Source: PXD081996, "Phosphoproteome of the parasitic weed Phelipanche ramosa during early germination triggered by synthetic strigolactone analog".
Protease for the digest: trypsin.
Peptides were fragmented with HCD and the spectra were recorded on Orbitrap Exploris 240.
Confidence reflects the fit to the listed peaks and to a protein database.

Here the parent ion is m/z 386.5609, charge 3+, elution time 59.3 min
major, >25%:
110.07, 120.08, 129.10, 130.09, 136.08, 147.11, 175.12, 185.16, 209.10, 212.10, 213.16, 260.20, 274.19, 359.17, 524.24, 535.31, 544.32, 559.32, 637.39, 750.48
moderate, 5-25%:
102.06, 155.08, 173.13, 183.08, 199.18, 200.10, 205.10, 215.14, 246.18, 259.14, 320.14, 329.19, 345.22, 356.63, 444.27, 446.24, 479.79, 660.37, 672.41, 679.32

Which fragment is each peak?
147.11 -> y1+ +K | 260.20 -> y2+ +I | 637.39 -> y5+ +YTI | 750.48 -> y6+ +L | 444.27 -> y7++ +H | 479.79 -> y8++ +A | 200.10 -> b2+ +AQ | 129.10 -> y1-H2O+ | 130.09 -> y1-NH3+ | 535.31 -> y9-NH3++ | 183.08 -> b2-NH3+ | 110.07 -> imm H | 136.08 -> imm Y

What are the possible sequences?
AQAHLYTIIK
Estimated confidence: 99%